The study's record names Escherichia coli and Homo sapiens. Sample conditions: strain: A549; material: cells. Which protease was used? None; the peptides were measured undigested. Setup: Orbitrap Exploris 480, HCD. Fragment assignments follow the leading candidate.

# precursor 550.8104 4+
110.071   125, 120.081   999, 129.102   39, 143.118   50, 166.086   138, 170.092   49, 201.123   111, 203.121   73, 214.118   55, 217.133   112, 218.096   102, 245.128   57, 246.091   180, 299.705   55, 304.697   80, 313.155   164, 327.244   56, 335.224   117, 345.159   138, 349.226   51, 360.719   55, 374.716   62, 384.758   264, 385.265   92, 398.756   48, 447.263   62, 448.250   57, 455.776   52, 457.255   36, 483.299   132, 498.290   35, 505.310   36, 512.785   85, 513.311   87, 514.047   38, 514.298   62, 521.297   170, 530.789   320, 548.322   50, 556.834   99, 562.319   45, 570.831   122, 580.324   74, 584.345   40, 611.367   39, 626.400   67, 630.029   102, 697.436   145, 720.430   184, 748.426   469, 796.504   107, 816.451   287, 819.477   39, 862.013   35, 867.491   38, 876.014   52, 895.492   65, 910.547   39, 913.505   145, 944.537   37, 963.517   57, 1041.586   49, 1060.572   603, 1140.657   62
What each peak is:
ion	m/z
imm H	110.071
imm F	120.081
y1	166.086
a2	201.123
int(VN)	214.118
int(PF-CO)	217.133
int(NM-CO)	218.096
int(PF)	245.128
int(NM)	246.091
b5-H2O^2	304.697
y2	313.155
int(VNM)	345.159
b7^2	398.756
b8-NH3^2	447.263
b8^2	455.776
b9-NH3^2	512.785
b4	513.311
b9^2	521.297
y8^2	530.789
b10-NH3^2	562.319
b10^2	570.831
y9^2	580.324
b15^3	584.345
int(PFPRL)	611.367
b5	626.400
b16^3	630.029
b6	697.436
int(PFPRLH)	748.426
b7	796.504
y6	816.451
b15-NH3^2	867.491
b15^2	876.014
b8	910.547
b16^2	944.537
y7	963.517
b9	1041.586
y8	1060.572
b10	1140.657
Leading candidate: DLRKLAVNMVPFPRLHFF - 0.99
Modifications: none
Formula: C105H162N28O22S
Calculated monoisotopic mass: 2199.2139 Da
Cleavages seen: 12 of 17
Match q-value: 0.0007
Precursor neutral mass: 2199.212 Da
Residues the ladder does not order: D1-K4, P13-L15